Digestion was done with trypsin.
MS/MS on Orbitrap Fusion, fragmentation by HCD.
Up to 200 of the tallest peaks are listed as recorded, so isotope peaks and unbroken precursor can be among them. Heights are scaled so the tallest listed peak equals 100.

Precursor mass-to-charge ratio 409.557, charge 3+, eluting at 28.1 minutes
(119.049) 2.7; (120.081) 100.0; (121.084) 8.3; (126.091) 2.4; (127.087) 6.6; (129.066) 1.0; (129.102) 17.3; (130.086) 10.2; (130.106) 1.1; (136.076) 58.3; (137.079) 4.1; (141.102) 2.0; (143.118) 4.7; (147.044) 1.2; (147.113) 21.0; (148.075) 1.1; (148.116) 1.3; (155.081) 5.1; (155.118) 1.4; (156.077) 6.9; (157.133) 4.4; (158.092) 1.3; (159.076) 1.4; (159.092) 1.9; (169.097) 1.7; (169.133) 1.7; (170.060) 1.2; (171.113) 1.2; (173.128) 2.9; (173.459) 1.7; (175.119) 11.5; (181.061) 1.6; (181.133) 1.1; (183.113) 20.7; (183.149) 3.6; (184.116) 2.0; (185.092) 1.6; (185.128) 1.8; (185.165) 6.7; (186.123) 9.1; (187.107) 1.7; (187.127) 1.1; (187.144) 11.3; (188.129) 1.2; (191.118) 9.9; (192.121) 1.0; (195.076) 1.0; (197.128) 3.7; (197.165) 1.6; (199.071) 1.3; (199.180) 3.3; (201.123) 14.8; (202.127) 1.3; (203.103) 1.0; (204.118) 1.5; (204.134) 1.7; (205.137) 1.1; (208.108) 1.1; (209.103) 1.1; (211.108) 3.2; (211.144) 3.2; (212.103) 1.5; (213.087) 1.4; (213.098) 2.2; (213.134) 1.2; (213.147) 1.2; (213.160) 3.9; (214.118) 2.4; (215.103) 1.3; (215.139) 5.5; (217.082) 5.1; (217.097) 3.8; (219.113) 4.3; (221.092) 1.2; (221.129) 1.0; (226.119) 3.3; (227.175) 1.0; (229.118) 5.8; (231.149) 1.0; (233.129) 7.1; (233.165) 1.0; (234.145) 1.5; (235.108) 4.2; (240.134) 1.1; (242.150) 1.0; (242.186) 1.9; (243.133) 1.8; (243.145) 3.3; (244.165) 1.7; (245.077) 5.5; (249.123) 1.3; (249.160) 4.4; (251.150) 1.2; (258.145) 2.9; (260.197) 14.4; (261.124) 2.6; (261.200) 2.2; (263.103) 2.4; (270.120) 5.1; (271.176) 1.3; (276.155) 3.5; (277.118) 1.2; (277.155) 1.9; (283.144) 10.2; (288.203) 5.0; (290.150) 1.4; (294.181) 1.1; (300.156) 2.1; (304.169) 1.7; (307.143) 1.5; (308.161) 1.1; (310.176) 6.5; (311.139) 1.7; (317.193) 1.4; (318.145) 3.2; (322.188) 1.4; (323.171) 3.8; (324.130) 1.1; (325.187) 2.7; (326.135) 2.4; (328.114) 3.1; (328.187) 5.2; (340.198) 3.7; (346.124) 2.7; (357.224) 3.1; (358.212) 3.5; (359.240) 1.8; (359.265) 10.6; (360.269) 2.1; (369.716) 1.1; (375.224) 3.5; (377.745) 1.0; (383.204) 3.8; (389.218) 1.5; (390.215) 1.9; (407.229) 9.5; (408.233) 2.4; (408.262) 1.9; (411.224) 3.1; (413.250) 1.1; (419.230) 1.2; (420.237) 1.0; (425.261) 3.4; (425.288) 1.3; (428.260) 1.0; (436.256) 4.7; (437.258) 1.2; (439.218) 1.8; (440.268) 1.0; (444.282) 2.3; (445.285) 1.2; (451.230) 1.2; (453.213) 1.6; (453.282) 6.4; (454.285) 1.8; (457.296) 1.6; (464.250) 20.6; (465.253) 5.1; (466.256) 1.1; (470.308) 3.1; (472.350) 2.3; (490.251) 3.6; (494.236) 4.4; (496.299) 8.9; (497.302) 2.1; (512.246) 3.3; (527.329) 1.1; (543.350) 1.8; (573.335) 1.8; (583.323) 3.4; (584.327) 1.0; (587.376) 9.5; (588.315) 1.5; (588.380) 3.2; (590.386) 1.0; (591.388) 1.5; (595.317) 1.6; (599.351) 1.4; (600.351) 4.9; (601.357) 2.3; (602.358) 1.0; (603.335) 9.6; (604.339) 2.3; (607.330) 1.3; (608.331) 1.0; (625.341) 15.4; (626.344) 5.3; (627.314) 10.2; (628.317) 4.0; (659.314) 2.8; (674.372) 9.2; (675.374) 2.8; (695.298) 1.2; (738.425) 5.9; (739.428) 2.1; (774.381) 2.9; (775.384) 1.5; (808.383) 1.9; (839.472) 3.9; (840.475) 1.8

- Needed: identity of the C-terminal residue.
  Lysine, i.e. K.

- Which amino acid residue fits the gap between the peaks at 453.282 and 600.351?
  A residue mass of 147.068, that of phenylalanine (F), matches the observed gap of 147.069.

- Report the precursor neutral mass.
  Using (m/z − 1.00728) × 3, the mass is 1225.649 Da.

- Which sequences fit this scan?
  KNPLFYGPYK 99%

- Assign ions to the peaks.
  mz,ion
120.081,immonium F
121.084,immonium F M+1
129.102,y1-H2O+
130.086,y1-NH3+
130.106,y1-H2O+ M+1
136.076,immonium Y
137.079,immonium Y M+1
147.113,y1+
148.116,y1+ M+1
204.118,y3++
226.119,b2-NH3+
243.145,b2+
310.176,y2+
318.145,internal-YGP
322.188,b3-H2O+
323.171,b3-NH3+
325.187,internal-NPL
340.198,b3+
358.212,internal-PLF
389.218,y3-H2O+
407.229,y3+
408.233,y3+ M+1
425.288,a4+
436.256,b4-NH3+
437.258,b4-NH3+ M+1
453.282,b4+
454.285,b4+ M+1
464.250,y4+
465.253,y4+ M+1
466.256,y4+ M+2
583.323,b5-NH3+
584.327,b5-NH3+ M+1
600.351,b5+
601.357,b5+ M+1
602.358,b5+ M+2
627.314,y5+
628.317,y5+ M+1
774.381,y6+
775.384,y6+ M+1

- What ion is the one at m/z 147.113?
  The peak at m/z 147.113 is y1+: the last residue (K), charge 1+.